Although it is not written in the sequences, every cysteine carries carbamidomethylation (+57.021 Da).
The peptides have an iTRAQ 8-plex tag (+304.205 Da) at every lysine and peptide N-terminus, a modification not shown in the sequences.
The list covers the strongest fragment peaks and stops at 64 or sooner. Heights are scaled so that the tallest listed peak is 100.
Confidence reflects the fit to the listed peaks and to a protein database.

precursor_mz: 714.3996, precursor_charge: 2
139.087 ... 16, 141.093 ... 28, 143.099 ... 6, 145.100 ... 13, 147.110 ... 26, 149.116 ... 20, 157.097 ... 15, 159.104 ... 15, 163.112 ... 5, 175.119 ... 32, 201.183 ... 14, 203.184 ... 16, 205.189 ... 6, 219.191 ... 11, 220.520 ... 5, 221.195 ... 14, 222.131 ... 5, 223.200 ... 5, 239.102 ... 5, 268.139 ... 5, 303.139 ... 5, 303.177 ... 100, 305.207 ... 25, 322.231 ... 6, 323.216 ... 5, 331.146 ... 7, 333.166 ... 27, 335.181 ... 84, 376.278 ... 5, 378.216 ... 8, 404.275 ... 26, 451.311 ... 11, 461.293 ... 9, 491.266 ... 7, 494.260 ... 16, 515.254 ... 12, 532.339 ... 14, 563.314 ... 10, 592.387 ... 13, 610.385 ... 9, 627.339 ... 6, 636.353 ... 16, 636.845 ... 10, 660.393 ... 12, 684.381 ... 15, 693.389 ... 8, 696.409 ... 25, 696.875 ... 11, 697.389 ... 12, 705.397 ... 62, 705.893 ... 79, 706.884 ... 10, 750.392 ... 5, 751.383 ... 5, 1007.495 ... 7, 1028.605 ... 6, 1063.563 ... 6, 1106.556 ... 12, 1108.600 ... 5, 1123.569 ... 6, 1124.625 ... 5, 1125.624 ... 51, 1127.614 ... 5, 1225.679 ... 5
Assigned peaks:
- 175.119: y(1)+
- 303.177: y(3)+
- 376.278: a(1)+
- 404.275: b(1)+
- 515.254: y(5)+
- 532.339: b(2)+
- 563.314: b(7)++
- 627.339: b(9)++
- 660.393: b(3)+
- 705.397: prec-H2O++
- 705.893: prec-NH3++
- 750.392: y(7)-H2O+
- 751.383: y(7)-NH3+
- 1007.495: y(9)-NH3+
- 1108.600: b(7)-NH3+
- 1125.624: b(7)+
Suggested sequence: VQQPRPDGAR
ID confidence: very likely
Chemical formula: C53[13C]7H102N21[15N]O18 | Mass error: -7.1 ppm | Share of listed intensity explained: 41% | Order taken from the database: P4-R5, P6-D7, G8-A9

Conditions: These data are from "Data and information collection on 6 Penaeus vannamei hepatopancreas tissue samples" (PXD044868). The sample is from Penaeus vannamei. Recorded for this sample: material: hepatopancreas; treatment: white spot syndrome virus infection; time: 12 h post infection. Cleaved with trypsin. Mass spectrometer used: Q Exactive HF.